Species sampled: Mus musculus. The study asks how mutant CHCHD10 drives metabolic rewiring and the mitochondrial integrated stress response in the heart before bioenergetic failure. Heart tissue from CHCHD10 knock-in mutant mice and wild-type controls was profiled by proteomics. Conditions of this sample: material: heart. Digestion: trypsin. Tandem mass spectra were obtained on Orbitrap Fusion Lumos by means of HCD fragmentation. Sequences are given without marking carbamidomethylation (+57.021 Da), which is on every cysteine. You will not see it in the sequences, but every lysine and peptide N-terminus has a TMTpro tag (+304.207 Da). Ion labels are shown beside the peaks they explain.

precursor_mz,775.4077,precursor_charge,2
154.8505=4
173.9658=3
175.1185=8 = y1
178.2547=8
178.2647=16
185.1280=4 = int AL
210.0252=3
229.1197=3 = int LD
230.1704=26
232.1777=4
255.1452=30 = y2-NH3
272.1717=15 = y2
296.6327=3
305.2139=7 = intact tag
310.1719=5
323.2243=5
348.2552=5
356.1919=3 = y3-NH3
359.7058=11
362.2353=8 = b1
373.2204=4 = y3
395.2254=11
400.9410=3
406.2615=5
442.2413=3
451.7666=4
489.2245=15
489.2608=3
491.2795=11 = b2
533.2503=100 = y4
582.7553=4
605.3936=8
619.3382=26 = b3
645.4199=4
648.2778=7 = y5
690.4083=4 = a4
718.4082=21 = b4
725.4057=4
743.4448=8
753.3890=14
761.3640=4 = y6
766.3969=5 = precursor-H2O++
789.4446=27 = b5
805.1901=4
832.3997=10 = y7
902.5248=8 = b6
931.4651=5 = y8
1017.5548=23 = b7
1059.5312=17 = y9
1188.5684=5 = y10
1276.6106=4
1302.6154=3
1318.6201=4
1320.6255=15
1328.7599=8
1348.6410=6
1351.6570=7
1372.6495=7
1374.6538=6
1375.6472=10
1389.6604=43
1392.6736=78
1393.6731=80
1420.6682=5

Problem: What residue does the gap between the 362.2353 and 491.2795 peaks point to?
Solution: The gap comes to 129.0442. The residue that fits is glutamate (E), residue mass 129.0426.

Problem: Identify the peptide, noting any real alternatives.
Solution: GEQVALDCTPR, good

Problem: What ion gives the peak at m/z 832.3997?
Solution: m/z: 832.3997 | Ion: y7 | Description: the last 7 residues (ALDCTPR), charge 1+